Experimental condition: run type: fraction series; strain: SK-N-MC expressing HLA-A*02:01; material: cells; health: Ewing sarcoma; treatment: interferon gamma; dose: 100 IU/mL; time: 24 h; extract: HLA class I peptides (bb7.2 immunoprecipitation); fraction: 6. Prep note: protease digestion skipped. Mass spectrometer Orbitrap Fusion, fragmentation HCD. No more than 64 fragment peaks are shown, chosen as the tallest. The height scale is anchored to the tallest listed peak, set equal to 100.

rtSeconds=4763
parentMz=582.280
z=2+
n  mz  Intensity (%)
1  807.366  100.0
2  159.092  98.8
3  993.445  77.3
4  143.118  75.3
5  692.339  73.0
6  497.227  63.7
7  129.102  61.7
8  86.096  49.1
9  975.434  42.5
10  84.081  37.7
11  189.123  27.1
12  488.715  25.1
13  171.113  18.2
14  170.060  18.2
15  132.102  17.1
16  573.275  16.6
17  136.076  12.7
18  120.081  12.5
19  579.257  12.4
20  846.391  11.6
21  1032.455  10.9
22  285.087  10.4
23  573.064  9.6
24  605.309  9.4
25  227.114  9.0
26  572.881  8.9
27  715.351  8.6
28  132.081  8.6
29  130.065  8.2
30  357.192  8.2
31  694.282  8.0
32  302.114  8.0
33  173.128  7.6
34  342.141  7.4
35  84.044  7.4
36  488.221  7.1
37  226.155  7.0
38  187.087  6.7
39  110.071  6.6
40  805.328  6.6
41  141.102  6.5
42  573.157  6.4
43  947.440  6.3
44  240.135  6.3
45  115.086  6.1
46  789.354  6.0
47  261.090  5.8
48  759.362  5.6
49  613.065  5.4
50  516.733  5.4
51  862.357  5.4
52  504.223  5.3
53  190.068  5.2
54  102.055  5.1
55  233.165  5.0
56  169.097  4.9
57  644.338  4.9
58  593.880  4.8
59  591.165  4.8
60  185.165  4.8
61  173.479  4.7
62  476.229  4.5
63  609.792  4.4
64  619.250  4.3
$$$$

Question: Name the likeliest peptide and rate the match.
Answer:
- GLWDSRMEGL, probability 0.99

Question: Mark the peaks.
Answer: 132.102 y1 +L, 189.123 y2 +G, 605.309 y5 +RME, 692.339 y6 +S, 807.366 y7 +D, 993.445 y8 +W, 497.227 y8 2+, 171.113 b2 +GL, 357.192 b3 +W, 715.351 b6 +DSR, 846.391 b7 +M, 975.434 b8 +E, 488.221 b8 2+, 1032.455 b9 +G, 516.733 b9 2+, 789.354 y7-H2O, 488.715 y8-NH3 2+, 143.118 a2, 947.440 a8, 573.275 parent-H2O 2+, 261.090 int. ME, 302.114 int. WD, 504.223 int. SRME, 84.044 E-H2O immonium, 86.096 L/I immonium, 102.055 E immonium, 159.092 W immonium

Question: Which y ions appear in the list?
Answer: y1, y2, y5, y6, y7 and y8.

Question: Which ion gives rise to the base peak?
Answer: That peak, m/z 807.366, is y7: the last 7 residues (DSRMEGL), charge 1+.

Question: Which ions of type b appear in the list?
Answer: b2, b3, b6, b7, b8 and b9.

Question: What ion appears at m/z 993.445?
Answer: m/z 993.445 represents y8, namely the last 8 residues (WDSRMEGL), charge 1+.